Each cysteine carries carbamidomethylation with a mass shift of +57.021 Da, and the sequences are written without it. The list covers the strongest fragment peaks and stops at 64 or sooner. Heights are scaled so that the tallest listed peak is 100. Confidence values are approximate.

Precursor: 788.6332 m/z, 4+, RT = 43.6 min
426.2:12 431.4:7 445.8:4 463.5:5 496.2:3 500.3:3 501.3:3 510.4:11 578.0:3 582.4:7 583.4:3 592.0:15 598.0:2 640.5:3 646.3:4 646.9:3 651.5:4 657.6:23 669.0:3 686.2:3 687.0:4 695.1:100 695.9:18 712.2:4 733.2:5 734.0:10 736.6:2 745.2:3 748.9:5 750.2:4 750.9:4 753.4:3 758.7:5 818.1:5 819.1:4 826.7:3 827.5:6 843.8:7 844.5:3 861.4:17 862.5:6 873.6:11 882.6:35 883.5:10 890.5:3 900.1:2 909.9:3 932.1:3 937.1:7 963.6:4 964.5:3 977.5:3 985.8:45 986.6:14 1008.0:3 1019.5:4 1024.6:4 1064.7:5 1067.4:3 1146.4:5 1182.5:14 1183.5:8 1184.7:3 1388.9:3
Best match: ATGEHASVHEYPGELGQPPGLYPSNHPPGR - 99%
Calculated monoisotopic mass: 3150.4908 Da | Error: +4.1 ppm | Intensity explained: 62% | Backbone bonds with an ion: 11 of 29 | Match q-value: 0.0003 | Measured neutral mass: 3150.504 Da
Identified fragments: 426.2: y4, 861.4: y8, 1024.6: y9 +Y, 695.1: y13++, 937.1: y18++, 985.8: y19++ +P, 657.6: y19+++, 496.2: b5, 753.4: b8 +ASV, 890.5: b9 +H, 1019.5: b10 +E, 510.4: b10++, 1182.5: b11 +Y, 592.0: b11++, 882.6: b17++, 1008.0: b20++ +PPG, 1064.7: b21++ +L, 873.6: b17-H2O++, 862.5: y8 isotope, 1183.5: b11 isotope

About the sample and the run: Species in the dataset: Mus musculus and Rattus norvegicus. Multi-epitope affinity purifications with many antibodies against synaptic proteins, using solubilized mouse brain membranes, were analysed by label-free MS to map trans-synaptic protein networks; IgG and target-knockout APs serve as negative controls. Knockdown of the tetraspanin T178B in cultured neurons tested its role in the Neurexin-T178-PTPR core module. Conditions of this sample: material: brain membrane fraction; treatment: affinity purification with anti-CAC1E; method: Orbitrap Elite, CID top10. The enzyme used for digestion was trypsin. Fragmentation | CID. Fragment tolerance: 0.5 m/z.